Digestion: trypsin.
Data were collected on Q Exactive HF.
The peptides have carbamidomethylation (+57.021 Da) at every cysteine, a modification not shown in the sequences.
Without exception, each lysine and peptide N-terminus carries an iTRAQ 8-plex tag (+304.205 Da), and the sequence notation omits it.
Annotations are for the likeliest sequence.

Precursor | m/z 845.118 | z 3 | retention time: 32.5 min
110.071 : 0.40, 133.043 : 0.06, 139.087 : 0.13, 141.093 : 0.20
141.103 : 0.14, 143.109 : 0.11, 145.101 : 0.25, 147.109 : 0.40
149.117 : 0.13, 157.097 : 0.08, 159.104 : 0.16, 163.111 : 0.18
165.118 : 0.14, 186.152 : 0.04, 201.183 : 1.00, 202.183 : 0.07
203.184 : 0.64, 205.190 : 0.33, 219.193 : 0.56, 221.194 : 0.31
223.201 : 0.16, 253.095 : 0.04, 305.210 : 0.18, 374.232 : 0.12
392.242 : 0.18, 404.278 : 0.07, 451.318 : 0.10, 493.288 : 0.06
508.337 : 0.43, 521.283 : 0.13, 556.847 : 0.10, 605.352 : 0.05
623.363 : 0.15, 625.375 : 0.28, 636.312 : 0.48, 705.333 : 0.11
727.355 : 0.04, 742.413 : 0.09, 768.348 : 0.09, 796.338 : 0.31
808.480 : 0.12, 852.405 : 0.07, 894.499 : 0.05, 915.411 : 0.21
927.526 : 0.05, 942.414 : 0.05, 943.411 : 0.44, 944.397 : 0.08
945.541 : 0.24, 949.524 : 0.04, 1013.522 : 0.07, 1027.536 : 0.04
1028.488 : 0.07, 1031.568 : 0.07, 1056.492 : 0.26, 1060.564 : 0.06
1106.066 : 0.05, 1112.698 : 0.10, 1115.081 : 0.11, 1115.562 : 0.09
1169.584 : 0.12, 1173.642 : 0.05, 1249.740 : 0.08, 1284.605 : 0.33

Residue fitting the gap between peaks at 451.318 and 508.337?
gap=57.019; residue=glycine (G); residue mass=57.021

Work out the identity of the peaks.
451.318  y1 +K
508.337  y2 +G
623.363  y3 +D
1112.698  y5 +GK
556.847  y5++
1249.740  y6 +H
625.375  y6++
949.524  y11++
392.242  b1 +S
521.283  b2 +E
636.312  b3 +D
796.338  b4 +C
943.411  b5 +F
1056.492  b6 +I
1169.584  b7 +L
1284.605  b8 +D
1013.522  b12++
605.352  y3-H2O
493.288  a2
768.348  a4
915.411  a5
742.413  DHGK internal
110.071  Imm-H
133.043  Imm-C(cam)
305.210  whole tag

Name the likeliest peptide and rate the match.
SEDCFILDHGKDGK, 0.99

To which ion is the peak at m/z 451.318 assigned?
That peak, m/z 451.318, is y1: the last residue (K), charge 1+.